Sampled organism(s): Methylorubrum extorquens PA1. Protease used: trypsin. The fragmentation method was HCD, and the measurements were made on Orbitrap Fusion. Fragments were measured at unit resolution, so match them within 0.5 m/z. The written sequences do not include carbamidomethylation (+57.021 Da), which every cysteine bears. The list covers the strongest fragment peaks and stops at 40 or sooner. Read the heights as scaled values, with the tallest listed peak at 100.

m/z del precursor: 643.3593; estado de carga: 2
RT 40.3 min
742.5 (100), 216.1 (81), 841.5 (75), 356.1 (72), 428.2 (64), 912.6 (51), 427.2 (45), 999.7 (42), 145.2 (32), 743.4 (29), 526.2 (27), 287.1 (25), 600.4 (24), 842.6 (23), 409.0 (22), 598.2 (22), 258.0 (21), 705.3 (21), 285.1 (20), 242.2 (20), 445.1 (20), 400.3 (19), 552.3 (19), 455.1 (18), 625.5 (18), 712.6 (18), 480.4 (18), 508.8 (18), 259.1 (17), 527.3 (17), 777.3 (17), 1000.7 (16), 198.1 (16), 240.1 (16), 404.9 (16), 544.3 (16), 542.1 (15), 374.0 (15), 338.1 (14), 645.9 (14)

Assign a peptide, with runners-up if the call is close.
SGAASAVVTNPIAK
ID confidence: 0.99
Other candidates: none close

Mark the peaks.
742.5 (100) y7, 216.1 (81) b3, 841.5 (75) y8, 356.1 (72) b5-H2O, 428.2 (64) y4, 912.6 (51) y9, 427.2 (45) b6-H2O, 999.7 (42) y10, 145.2 (32) b2, 743.4 (29) y7 iso1, 526.2 (27) b7-H2O, 287.1 (25) b4, 600.4 (24) ?, 842.6 (23) y8 iso1, 409.0 (22) ?, 598.2 (22) ?, 258.0 (21) ?, 705.3 (21) ?, 285.1 (20) ?, 242.2 (20) ?, 445.1 (20) b6, 400.3 (19) ?, 552.3 (19) ?, 455.1 (18) ?, 625.5 (18) y6-H2O or b8-H2O, 712.6 (18) ?, 480.4 (18) ?, 508.8 (18) ?, 259.1 (17) ?, 527.3 (17) ?, 777.3 (17) ?, 1000.7 (16) y10 iso1, 198.1 (16) b3-H2O, 240.1 (16) ?, 404.9 (16) ?, 544.3 (16) b7, 542.1 (15) ?, 374.0 (15) b5, 338.1 (14) ?, 645.9 (14) ?

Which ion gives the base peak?
m/z 742.5 is labelled y7, which refers to the last 7 residues (VTNPIAK), charge 1+.

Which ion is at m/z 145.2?
m/z 145.2 represents b2, namely the first 2 residues (SG), charge 1+.